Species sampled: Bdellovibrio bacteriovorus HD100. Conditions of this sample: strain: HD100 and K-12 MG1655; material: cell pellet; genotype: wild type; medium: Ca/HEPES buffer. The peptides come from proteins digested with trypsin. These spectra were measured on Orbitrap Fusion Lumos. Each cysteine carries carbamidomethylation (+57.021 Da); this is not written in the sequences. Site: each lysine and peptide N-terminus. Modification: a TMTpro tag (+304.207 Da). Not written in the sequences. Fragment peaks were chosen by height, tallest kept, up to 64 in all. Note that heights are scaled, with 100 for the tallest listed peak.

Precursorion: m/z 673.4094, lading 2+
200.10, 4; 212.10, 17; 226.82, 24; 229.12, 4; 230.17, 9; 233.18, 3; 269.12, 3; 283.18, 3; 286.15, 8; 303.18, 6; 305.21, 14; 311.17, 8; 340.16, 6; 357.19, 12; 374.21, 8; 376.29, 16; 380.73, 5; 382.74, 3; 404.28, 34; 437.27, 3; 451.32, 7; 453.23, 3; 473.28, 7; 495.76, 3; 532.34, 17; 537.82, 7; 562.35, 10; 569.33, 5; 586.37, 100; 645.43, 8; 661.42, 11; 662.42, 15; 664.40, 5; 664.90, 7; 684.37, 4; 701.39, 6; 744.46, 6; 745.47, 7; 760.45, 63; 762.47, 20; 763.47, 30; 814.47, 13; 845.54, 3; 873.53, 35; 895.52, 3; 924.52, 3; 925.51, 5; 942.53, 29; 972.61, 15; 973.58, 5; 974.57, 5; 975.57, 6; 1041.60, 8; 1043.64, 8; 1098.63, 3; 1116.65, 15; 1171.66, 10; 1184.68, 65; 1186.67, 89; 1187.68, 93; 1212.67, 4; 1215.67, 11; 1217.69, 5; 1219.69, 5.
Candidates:
- VQLDLVAQR (0.99)
Monoisotopic mass: 1344.8050 Da; Error: -0.6 ppm; Cleavages seen: 7 of 8; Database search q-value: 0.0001; Residues whose order the peaks leave open: Q8-R9
Assignments:
200.10, 4 internal AQ; 212.10, 17 n/a; 226.82, 24 n/a; 229.12, 4 internal LD; 230.17, 9 n/a; 233.18, 3 n/a; 269.12, 3 n/a; 283.18, 3 n/a; 286.15, 8 y2-17; 303.18, 6 y2; 305.21, 14 intact tag; 311.17, 8 n/a; 340.16, 6 n/a; 357.19, 12 y3-17; 374.21, 8 y3; 376.29, 16 a1; 380.73, 5 n/a; 382.74, 3 n/a; 404.28, 34 b1; 437.27, 3 n/a; 451.32, 7 n/a; 453.23, 3 n/a; 473.28, 7 y4; 495.76, 3 n/a; 532.34, 17 b2; 537.82, 7 n/a; 562.35, 10 n/a; 569.33, 5 n/a; 586.37, 100 y5; 645.43, 8 b3; 661.42, 11 n/a; 662.42, 15 n/a; 664.40, 5 prec-18^2; 664.90, 7 prec-17^2; 684.37, 4 y6-17; 701.39, 6 y6; 744.46, 6 n/a; 745.47, 7 n/a; 760.45, 63 b4; 762.47, 20 n/a; 763.47, 30 n/a; 814.47, 13 y7; 845.54, 3 a5; 873.53, 35 b5; 895.52, 3 n/a; 924.52, 3 y8-18; 925.51, 5 y8-17; 942.53, 29 y8; 972.61, 15 b6; 973.58, 5 n/a; 974.57, 5 n/a; 975.57, 6 n/a; 1041.60, 8 n/a; 1043.64, 8 b7; 1098.63, 3 n/a; 1116.65, 15 n/a; 1171.66, 10 n/a; 1184.68, 65 n/a; 1186.67, 89 n/a; 1187.68, 93 n/a; 1212.67, 4 n/a; 1215.67, 11 n/a; 1217.69, 5 n/a; 1219.69, 5 n/a.